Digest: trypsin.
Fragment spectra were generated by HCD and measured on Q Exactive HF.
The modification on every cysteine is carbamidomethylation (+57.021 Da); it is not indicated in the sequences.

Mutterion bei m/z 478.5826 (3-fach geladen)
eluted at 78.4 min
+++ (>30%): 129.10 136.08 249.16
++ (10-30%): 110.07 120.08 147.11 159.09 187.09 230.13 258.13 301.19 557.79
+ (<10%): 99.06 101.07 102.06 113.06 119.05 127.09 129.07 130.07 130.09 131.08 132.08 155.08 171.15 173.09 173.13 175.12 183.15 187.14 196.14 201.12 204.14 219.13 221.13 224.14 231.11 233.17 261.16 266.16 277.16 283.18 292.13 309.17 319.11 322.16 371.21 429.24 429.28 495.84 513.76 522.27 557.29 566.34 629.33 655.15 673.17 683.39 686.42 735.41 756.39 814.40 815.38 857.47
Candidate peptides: none found
Precursor neutral mass: 1432.726 Da